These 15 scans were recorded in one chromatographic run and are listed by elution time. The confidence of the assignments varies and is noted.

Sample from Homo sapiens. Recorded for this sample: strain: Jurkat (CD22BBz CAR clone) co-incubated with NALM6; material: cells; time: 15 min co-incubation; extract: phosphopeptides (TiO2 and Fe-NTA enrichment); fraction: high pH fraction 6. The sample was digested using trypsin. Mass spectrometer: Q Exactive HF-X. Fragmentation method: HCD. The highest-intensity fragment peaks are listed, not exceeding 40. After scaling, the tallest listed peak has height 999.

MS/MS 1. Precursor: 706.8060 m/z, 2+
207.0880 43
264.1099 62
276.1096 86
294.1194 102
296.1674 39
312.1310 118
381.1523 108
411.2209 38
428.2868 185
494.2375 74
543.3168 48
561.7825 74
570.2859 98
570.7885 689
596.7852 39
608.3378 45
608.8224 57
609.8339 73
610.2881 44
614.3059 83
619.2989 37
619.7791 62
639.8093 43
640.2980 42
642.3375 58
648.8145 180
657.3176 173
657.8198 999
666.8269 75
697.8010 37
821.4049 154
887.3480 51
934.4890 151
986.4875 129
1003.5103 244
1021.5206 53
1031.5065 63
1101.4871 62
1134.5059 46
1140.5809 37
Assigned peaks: 296.1674 = y_2+ +DR[+6.0201]; 428.2868 = y_3+ +K[+4.0251]; 543.3168 = y_4+ +D; 821.4049 = y_6+ +DY; 934.4890 = y_7+ +L; 1101.4871 = y_8+ +S[+79.9663]; 619.7791 = y_9++ +H; 312.1310 = b_3+ +SSH; 1003.5103 = y_8-H3PO4+; 570.7885 = y_9-H3PO4++; 614.3059 = y_10-H3PO4++; 294.1194 = b_3-H2O+; 381.1523 = b_4-H3PO4+; 494.2375 = b_5-H3PO4+; 887.3480 = b_8-H3PO4+; 1134.5059 = b_10-H3PO4+; 657.8198 = parent-H3PO4++; 697.8010 = parent-H2O++; 411.2209 = internal-YDK[+4.0251]
Potential peptides: {"SSHS[+79.9663]LDYDK[+4.0251]DR[+6.0201]": "confident, 99%"}
PTMs: phosphorylation on S4, a SILAC label on K9 and a heavy SILAC label on R11

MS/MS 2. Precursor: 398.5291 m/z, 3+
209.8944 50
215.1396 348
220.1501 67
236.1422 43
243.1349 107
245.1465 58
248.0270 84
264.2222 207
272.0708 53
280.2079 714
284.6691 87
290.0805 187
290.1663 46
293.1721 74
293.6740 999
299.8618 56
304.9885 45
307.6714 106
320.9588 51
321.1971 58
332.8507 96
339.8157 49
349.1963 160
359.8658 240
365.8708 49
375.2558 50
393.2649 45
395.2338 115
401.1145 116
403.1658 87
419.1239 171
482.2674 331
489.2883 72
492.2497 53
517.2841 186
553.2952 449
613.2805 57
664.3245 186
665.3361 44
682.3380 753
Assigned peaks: 280.2079 = y_2+ +VR[+6.0201]; 395.2338 = y_3+ +D; 482.2674 = y_4+ +S; 290.1663 = y_5++ +P; 220.1501 = b_2+ +GR[+6.0201]; 349.1963 = b_3+ +E; 517.2841 = b_5-H3PO4+; 307.6714 = b_6-H3PO4++; 321.1971 = a_3+; 365.8708 = parent-H3PO4+++
Potential peptides: {"GR[+6.0201]EVS[+79.9663]PSDVR[+6.0201]": "confident, 99%"}
PTMs: a heavy SILAC label on R2, phosphorylation on S5 and a heavy SILAC label on R10

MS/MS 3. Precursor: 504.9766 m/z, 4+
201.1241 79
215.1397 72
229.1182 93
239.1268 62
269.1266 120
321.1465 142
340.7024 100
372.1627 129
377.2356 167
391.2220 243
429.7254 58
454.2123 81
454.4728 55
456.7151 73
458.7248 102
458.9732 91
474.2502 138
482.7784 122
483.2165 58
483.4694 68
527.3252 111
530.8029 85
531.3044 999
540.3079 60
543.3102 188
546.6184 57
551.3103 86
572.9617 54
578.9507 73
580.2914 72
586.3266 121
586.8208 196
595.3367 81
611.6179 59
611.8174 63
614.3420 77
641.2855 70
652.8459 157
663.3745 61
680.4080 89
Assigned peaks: 377.2356 = y_3+ +PEK[+4.0251]; 641.2855 = y_5+ +PS[+79.9663]; 321.1465 = y_5++; 543.3102 = y_5-H3PO4+; 614.3420 = y_6-H3PO4+; 551.3103 = y_10-H3PO4++
Potential peptides: {"S[+79.9663]PLEHSSPEK[+4.0251]EAPS[+79.9663]PEK[+4.0251]": "possible, 40%", "SPLEHSS[+79.9663]PEK[+4.0251]EAPS[+79.9663]PEK[+4.0251]": "unlikely, 35%", "SPLEHS[+79.9663]SPEK[+4.0251]EAPS[+79.9663]PEK[+4.0251]": "unlikely, 10%"}
Positional isomers that this scan does not fully resolve.

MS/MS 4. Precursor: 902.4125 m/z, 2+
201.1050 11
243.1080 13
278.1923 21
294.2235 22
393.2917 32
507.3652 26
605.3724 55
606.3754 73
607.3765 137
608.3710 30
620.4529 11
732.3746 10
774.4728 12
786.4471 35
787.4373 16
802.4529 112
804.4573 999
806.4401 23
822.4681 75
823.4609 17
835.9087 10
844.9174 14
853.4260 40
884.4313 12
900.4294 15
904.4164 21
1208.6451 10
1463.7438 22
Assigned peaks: 278.1923 = y_2+ +PR[+6.0201]; 507.3652 = y_4+ +PK[+4.0251]; 620.4529 = y_5+ +L; 1208.6451 = y_10+; 243.1080 = b_2+ +NQ; 393.2917 = y_3-NH3+; 1463.7438 = y_13-H3PO4+; 732.3746 = y_13-H3PO4++; 853.4260 = parent-H3PO4++
Potential peptides: {"NQAS[+79.9663]DSENEELPK[+4.0251]PR[+6.0201]": "likely, 80%", "NQASDS[+79.9663]ENEELPK[+4.0251]PR[+6.0201]": "unlikely, 10%"}
Positional isomers that this scan does not fully resolve.

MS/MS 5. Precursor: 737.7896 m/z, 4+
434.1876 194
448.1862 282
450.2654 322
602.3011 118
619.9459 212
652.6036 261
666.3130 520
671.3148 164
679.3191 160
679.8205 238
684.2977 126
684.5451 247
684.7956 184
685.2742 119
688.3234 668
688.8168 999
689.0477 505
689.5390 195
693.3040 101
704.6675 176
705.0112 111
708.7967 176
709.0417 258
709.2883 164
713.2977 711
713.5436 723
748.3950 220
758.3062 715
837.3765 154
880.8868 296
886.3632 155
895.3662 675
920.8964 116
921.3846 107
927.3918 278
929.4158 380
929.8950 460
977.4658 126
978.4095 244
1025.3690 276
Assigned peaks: 602.3011 = y_5+; 758.3062 = b_6+; 895.3662 = b_7+ +H; 448.1862 = b_7++; 886.3632 = y_15-H3PO4++; 978.4095 = y_17-H3PO4++; 713.2977 = parent-H3PO4++++; 713.5436 = parent-H3PO4++++ 13C
Potential peptides: {"DR[+6.0201]DYSDHPSGGSYR[+6.0201]DS[+79.9663]YES[+79.9663]YGNSR[+6.0201]": "unlikely, 15%", "DR[+6.0201]DYSDHPSGGS[+79.9663]YR[+6.0201]DSYES[+79.9663]YGNSR[+6.0201]": "unlikely, 15%", "DR[+6.0201]DYSDHPSGGSYR[+6.0201]DSY[+79.9663]ES[+79.9663]YGNSR[+6.0201]": "unlikely, 5%"}
Positional isomers that this scan does not fully resolve.

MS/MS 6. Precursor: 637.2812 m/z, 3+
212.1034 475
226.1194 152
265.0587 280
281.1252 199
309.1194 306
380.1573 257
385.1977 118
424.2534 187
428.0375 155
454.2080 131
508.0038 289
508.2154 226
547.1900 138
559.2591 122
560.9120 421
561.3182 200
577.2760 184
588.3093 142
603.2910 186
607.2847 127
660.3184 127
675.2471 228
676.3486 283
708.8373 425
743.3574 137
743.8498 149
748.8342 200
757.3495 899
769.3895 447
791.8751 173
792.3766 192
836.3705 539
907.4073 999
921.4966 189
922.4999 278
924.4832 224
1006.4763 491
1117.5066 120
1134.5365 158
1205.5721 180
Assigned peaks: 424.2534 = y_3+ +C[+57.0215]LK[+4.0251]; 561.3182 = y_4+ +H; 836.3705 = y_6+ +C[+57.0215]D; 907.4073 = y_7+ +A; 454.2080 = y_7++; 1006.4763 = y_8+ +V; 1134.5365 = y_9+ +Q; 1205.5721 = y_10+ +A; 603.2910 = y_10++; 660.3184 = y_11++ +N; 708.8373 = y_12++ +P; 560.9120 = y_14+++ +PS[+79.9663]; 1117.5066 = y_9-NH3+; 559.2591 = y_9-NH3++; 791.8751 = y_14-H3PO4++; 212.1034 = b_3-H2O+; 607.2847 = b_7-H3PO4+; 265.0587 = internal-PS[+79.9663]; 547.1900 = internal-PS[+79.9663]PNA; 675.2471 = internal-PS[+79.9663]PNAQ; 792.3766 = y_14-H3PO4++ 13C
Potential peptides: {"ASAPS[+79.9663]PNAQVAC[+57.0215]DHC[+57.0215]LK[+4.0251]": "probable, 95%"}
PTMs: phosphorylation on S5, carbamidomethylation on C12, carbamidomethylation on C15 and a SILAC label on K17

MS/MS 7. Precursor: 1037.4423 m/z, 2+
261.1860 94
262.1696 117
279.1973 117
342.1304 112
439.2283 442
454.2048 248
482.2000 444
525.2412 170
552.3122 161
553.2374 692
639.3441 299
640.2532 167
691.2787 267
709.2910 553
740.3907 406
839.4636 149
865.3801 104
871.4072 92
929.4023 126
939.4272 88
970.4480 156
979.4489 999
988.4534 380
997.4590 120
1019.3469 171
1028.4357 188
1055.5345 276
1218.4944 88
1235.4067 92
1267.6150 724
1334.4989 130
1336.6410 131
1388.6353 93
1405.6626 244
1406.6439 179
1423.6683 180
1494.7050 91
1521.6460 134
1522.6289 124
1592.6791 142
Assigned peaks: 279.1973 = y_2+ +QK[+4.0251]; 439.2283 = y_3+ +C[+57.0215]; 552.3122 = y_4+ +L; 639.3441 = y_5+ +S; 740.3907 = y_6+ +T; 839.4636 = y_7+ +V; 1055.5345 = y_9+ +SE; 1267.6150 = y_11+ +PD; 1521.6460 = y_13+ +SS[+79.9663]; 1592.6791 = y_14+ +A; 865.3801 = y_15++ +H; 929.4023 = y_17++ +AG; 482.2000 = b_5+; 553.2374 = b_6+ +A; 1019.3469 = b_10+; 1334.4989 = b_13+ +SEV; 261.1860 = y_2-H2O+; 262.1696 = y_2-NH3+; 1336.6410 = y_12-H3PO4+; 1423.6683 = y_13-H3PO4+; 1494.7050 = y_14-H3PO4+; 709.2910 = b_8-H3PO4+; 454.2048 = a_5+; 525.2412 = a_6+; 988.4534 = parent-H3PO4++; 1028.4357 = parent-H2O++
Potential peptides: {"SEAGHASS[+79.9663]PDSEVTSLC[+57.0215]QK[+4.0251]": "probable, 95%", "SEAGHAS[+79.9663]SPDSEVTSLC[+57.0215]QK[+4.0251]": "unlikely, 5%"}
Positional isomers that this scan does not fully resolve.
PTMs: phosphorylation on S8, carbamidomethylation on C17 and a SILAC label on K19

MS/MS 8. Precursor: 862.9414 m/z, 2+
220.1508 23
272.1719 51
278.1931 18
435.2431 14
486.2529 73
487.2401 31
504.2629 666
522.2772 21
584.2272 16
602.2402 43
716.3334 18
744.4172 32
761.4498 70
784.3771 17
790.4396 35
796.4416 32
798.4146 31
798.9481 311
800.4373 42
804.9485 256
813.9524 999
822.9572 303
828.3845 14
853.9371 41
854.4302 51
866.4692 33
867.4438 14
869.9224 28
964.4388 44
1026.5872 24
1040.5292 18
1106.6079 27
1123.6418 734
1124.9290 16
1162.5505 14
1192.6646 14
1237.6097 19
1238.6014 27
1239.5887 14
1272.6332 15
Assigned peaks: 761.4498 = y_6+; 1026.5872 = y_9+ +PPA; 1123.6418 = y_10+ +P; 220.1508 = b_2+ +R[+6.0201]G; 435.2431 = b_4+ +QS; 602.2402 = b_5+ +S[+79.9663]; 964.4388 = b_9+; 716.3334 = b_13++; 744.4172 = y_6-NH3+; 1106.6079 = y_10-NH3+; 1192.6646 = y_11-H3PO4+; 1272.6332 = y_11-H2O+; 504.2629 = b_5-H3PO4+; 584.2272 = b_5-H2O+; 813.9524 = parent-H3PO4++; 853.9371 = parent-H2O++; 854.4302 = parent-NH3++
Potential peptides: {"R[+6.0201]GQSS[+79.9663]PPPAPPIC[+57.0215]LR[+6.0201]": "probable, 90%"}
PTMs: a heavy SILAC label on R1, phosphorylation on S5, carbamidomethylation on C13 and a heavy SILAC label on R15

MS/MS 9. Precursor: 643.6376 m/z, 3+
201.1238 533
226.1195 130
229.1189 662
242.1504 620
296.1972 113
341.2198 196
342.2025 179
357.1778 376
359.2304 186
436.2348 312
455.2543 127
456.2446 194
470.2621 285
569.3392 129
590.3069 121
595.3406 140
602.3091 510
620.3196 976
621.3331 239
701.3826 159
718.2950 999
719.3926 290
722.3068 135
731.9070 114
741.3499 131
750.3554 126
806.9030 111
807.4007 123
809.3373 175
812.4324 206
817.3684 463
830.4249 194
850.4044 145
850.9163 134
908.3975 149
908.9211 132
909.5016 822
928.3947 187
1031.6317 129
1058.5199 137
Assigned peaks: 909.5016 = y_9+; 455.2543 = y_9++; 908.3975 = y_17++; 201.1238 = b_2+ +LS; 296.1972 = b_3-H2O+
Potential peptides: {"LSLEGDHST[+79.9663]PPSAYGSVK[+4.0251]": "unlikely, 35%", "LSLEGDHS[+79.9663]TPPSAYGSVK[+4.0251]": "unlikely, 20%"}
Positional isomers that this scan does not fully resolve.

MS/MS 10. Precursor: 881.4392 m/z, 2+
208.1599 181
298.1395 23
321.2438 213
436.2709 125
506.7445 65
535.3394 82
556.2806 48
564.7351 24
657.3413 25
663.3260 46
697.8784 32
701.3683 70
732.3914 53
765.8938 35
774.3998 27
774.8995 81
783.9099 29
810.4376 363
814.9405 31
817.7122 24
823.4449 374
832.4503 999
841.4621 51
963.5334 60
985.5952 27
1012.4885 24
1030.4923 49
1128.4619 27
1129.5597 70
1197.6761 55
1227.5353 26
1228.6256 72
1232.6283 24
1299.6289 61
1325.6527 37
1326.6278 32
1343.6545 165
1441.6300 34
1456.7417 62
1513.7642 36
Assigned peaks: 208.1599 = y_2+ +GK[+4.0251]; 321.2438 = y_3+ +L; 436.2709 = y_4+ +D; 535.3394 = y_5+ +V; 963.5334 = y_9+; 1232.6283 = y_12+ +GPD; 697.8784 = y_13++ +R[+6.0201]; 1128.4619 = b_10+; 564.7351 = b_10++; 1227.5353 = b_11+ +V; 1441.6300 = b_13+ +VD; 732.3914 = y_14-H3PO4++; 701.3683 = b_7-H3PO4+; 1030.4923 = b_10-H3PO4+; 1129.5597 = b_11-H3PO4+; 1228.6256 = b_12-H3PO4+; 1343.6545 = b_13-H3PO4+; 1456.7417 = b_14-H3PO4+; 1513.7642 = b_15-H3PO4+; 832.4503 = parent-H3PO4++
Potential peptides: {"VTS[+79.9663]R[+6.0201]GPDEEAVVDLGK[+4.0251]": "probable, 95%", "VT[+79.9663]SR[+6.0201]GPDEEAVVDLGK[+4.0251]": "unlikely, 5%"}
Positional isomers that this scan does not fully resolve.
PTMs: phosphorylation on S3, a heavy SILAC label on R4 and a SILAC label on K16

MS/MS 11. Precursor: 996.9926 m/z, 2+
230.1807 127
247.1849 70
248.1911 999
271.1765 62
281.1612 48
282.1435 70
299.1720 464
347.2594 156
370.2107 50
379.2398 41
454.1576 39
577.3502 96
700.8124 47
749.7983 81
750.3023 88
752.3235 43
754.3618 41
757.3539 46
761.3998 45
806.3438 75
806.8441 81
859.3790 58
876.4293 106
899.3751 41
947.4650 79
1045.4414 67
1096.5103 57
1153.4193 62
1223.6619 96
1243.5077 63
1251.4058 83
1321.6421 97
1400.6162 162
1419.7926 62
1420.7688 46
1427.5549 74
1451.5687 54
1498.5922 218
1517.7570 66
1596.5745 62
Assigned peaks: 379.2398 = y_3+ +PTR[+6.0201]; 754.3618 = y_6+ +PPT[+79.9663]; 1096.5103 = y_10+; 1321.6421 = y_12+ +PQ; 1517.7570 = y_14+ +PV; 1223.6619 = y_12-H3PO4+; 1419.7926 = y_14-H3PO4+
Potential peptides: {"SSSTLPVPQPSSAPPT[+79.9663]PTR[+6.0201]": "possible, 45%", "SSSTLPVPQPSS[+79.9663]APPTPTR[+6.0201]": "unlikely, 10%", "SSSTLPVPQPS[+79.9663]SAPPTPTR[+6.0201]": "unlikely, 5%"}
Positional isomers that this scan does not fully resolve.

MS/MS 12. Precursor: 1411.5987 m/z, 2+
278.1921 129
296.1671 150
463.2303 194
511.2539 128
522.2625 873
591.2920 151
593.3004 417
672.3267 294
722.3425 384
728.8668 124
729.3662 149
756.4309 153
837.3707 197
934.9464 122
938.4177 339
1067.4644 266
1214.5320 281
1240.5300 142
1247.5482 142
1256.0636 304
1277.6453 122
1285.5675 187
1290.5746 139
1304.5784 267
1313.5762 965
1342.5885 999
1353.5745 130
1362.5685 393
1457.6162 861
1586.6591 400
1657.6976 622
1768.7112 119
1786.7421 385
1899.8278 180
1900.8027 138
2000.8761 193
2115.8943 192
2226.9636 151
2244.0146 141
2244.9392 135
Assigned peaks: 296.1671 = y_2+ +DR[+6.0201]; 522.2625 = y_4+ +PE; 593.3004 = y_5+ +A; 722.3425 = y_6+ +E; 837.3707 = y_7+ +D; 938.4177 = y_8+ +T; 1067.4644 = y_9+ +E; 1214.5320 = y_10+ +F; 1285.5675 = y_11+ +A; 1342.5885 = y_12+ +G; 1457.6162 = y_13+ +D; 1586.6591 = y_14+ +E; 1657.6976 = y_15+ +A; 1786.7421 = y_16+ +E; 1899.8278 = y_17+ +L; 2000.8761 = y_18+ +T; 2115.8943 = y_19+ +D; 1256.0636 = y_23++; 1247.5482 = y_23-NH3++; 1290.5746 = y_24-H3PO4++; 511.2539 = internal-PGIQD
Potential peptides: {"GSS[+79.9663]PGIQDTLEAEDGAFETDEAPEDR[+6.0201]": "probable, 85%", "GS[+79.9663]SPGIQDTLEAEDGAFETDEAPEDR[+6.0201]": "unlikely, 5%"}
Positional isomers that this scan does not fully resolve.
PTMs: phosphorylation on S3 and a heavy SILAC label on R26

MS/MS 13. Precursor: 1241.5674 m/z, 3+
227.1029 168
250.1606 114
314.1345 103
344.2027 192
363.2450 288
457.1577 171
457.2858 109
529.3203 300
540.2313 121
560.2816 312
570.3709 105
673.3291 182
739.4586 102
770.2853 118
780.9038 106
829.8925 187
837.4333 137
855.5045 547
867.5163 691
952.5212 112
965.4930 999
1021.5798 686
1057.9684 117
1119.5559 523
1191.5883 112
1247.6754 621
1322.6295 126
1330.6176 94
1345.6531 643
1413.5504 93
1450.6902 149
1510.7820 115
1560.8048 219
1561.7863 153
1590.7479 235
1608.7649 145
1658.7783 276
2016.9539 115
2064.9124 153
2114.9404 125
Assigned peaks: 344.2027 = y_2+ +YR[+6.0201]; 457.2858 = y_3+ +I; 570.3709 = y_4+ +L; 855.5045 = y_7+ +PST; 1119.5559 = y_9+ +PS[+79.9663]; 560.2816 = y_9++; 1345.6531 = y_11+ +PE; 673.3291 = y_11++; 1658.7783 = y_14+ +PSE; 829.8925 = y_14++; 2114.9404 = y_18+; 1057.9684 = y_18++; 250.1606 = b_2+ +SR[+6.0201]; 363.2450 = b_3+ +I; 837.4333 = b_7+; 965.4930 = b_8+ +Q; 1191.5883 = b_10+ +PE; 1322.6295 = b_11+ +M; 1450.6902 = b_12+ +Q; 1608.7649 = b_14+ +GT; 2064.9124 = b_18+; 1021.5798 = y_9-H3PO4+; 1247.6754 = y_11-H3PO4+; 1560.8048 = y_14-H3PO4+; 780.9038 = y_14-H3PO4++; 2016.9539 = y_18-H3PO4+; 1330.6176 = y_24-H3PO4++; 529.3203 = b_5-H3PO4+; 739.4586 = b_7-H3PO4+; 867.5163 = b_8-H3PO4+; 1510.7820 = b_14-H3PO4+; 1590.7479 = b_14-H2O+; 227.1029 = internal-PE; 314.1345 = internal-TPD; 457.1577 = internal-PDDE; 540.2313 = internal-PSEPE
Potential peptides: {"SR[+6.0201]IPS[+79.9663]PLQPEMQGTPDDEPSEPEPS[+79.9663]PSTLIYR[+6.0201]": "confident, 98%"}
PTMs: a heavy SILAC label on R2, phosphorylation on S5, phosphorylation on S25 and a heavy SILAC label on R32

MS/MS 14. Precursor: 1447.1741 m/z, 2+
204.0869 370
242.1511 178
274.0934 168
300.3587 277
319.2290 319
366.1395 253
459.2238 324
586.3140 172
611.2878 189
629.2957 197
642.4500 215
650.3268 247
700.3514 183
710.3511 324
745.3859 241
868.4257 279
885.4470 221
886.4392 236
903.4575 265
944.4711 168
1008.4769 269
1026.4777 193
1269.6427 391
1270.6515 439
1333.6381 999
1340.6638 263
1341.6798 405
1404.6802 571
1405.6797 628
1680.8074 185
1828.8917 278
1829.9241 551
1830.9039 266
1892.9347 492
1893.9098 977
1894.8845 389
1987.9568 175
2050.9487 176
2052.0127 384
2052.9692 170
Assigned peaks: 586.3140 = y_5+; 1008.4769 = y_8+ +FM[+15.9949]Q; 1333.6381 = y_11+ +PEV; 1404.6802 = y_12+ +A; 1680.8074 = y_14+ +YI; 1892.9347 = y_16+ +PD; 2050.9487 = y_18+ +GT; 242.1511 = b_2+ +QL; 1269.6427 = y_11-CH4SO+; 459.2238 = b_4-NH3+; 745.3859 = b_7-H3PO4+; 903.4575 = b_9-H3PO4+; 1270.6515 = y_11-CH4SO+ 13C; 1405.6797 = y_12+ 13C
Potential peptides: {"QLAYS[+79.9663]TVGTPDYIAPEVFM[+15.9949]QTGYNK[+4.0251]": "possible, 50%", "QLAYST[+79.9663]VGTPDYIAPEVFM[+15.9949]QTGYNK[+4.0251]": "unlikely, 25%", "QLAYSTVGT[+79.9663]PDYIAPEVFM[+15.9949]QTGYNK[+4.0251]": "unlikely, 15%"}
Positional isomers that this scan does not fully resolve.

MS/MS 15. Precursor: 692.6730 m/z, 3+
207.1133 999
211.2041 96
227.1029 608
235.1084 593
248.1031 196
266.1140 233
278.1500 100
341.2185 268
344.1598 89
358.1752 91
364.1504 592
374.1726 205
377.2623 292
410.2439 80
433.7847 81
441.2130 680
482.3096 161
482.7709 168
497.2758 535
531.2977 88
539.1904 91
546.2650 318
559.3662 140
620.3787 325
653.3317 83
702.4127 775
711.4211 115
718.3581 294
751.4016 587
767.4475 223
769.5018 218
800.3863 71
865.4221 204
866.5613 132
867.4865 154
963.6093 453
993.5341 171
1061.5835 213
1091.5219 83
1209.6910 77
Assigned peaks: 377.2623 = y_3+ +PVR[+6.0201]; 867.4865 = y_7+; 482.7709 = y_8++ +P; 1061.5835 = y_9+ +P; 531.2977 = y_9++; 800.3863 = y_13++; 235.1084 = b_2+ +SF; 364.1504 = b_3+ +E; 559.3662 = y_5-H3PO4+; 769.5018 = y_7-H3PO4+; 866.5613 = y_8-H3PO4+; 433.7847 = y_8-H3PO4++; 963.6093 = y_9-H3PO4+; 482.3096 = y_9-H3PO4++; 751.4016 = y_13-H3PO4++; 653.3317 = b_6-H2O+; 207.1133 = a_2+; 358.1752 = internal-PPY; 539.1904 = internal-PPYT[+79.9663]
Potential peptides: {"SFELPPYT[+79.9663]PPPILS[+79.9663]PVR[+6.0201]": "confident, 98%"}
PTMs: phosphorylation on T8, phosphorylation on S14 and a heavy SILAC label on R17